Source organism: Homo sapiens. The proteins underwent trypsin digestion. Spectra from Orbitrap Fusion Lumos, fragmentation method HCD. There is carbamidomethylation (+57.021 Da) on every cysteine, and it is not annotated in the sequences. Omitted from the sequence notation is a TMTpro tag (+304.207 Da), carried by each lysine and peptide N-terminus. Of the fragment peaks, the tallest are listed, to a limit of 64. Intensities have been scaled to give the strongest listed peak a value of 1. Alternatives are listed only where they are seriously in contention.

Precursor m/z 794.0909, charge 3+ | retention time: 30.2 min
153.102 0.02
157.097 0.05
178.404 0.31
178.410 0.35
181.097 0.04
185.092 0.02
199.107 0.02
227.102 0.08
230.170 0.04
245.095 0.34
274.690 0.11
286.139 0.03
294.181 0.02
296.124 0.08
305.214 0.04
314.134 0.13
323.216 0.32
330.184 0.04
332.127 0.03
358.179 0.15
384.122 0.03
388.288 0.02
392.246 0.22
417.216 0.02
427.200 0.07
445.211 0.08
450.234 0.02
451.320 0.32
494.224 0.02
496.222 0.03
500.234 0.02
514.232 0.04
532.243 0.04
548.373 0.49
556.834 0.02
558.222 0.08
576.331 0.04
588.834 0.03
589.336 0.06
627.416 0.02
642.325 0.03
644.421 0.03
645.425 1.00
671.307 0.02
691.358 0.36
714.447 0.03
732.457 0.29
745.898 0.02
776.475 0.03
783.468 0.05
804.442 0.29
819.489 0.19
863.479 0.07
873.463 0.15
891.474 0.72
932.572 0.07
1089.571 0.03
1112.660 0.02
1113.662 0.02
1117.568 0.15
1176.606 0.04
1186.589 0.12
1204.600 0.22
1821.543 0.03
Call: SPSDLSPESPM[+15.9949]LSSPPK (0.99)
Modifications: oxidation on M11
Chemical formula: C91[13C]14H172N20[15N]4O35S
Monoisotopic mass: 2379.2489 Da
Explained intensity: 83%
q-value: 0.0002
Species: Homo sapiens
Precursor neutral mass: 2379.251 Da
Stretches of unproven order: P2-S3, P7-E8, P10-M11
Peak annotations:
| m/z | ion |
|---|---|
| 157.097 | internal PS-CO |
| 185.092 | internal PS |
| 199.107 | internal PE-CO |
| 227.102 | internal PE |
| 245.095 | internal PM[+15.9949] |
| 274.690 | y2^2 |
| 296.124 | internal SPE-H2O |
| 305.214 | cleaved tag |
| 314.134 | internal SPE |
| 323.216 | y3^2 |
| 332.127 | internal SPM[+15.9949] |
| 358.179 | internal PM[+15.9949]L |
| 392.246 | b1 |
| 445.211 | internal SPM[+15.9949]L |
| 451.320 | y1 |
| 500.234 | internal PSDLS |
| 532.243 | internal PM[+15.9949]LSS |
| 548.373 | y2 |
| 556.834 | y8-CH4SO^2 |
| 558.222 | internal PESPM[+15.9949] |
| 576.331 | b3 |
| 588.834 | y8^2 |
| 627.416 | y3-H2O |
| 645.425 | y3 |
| 671.307 | internal PESPM[+15.9949]L |
| 691.358 | b4 |
| 714.447 | y4-H2O |
| 732.457 | y4 |
| 804.442 | b5 |
| 819.489 | y5 |
| 863.479 | a6 |
| 873.463 | b6-H2O |
| 891.474 | b6 |
| 932.572 | y6 |
| 1089.571 | a8 |
| 1112.660 | y8-CH4SO |
| 1113.662 | y8-CH4SO 13C |
| 1117.568 | b8 |
| 1176.606 | a9 |
| 1186.589 | b9-H2O |
| 1204.600 | b9 |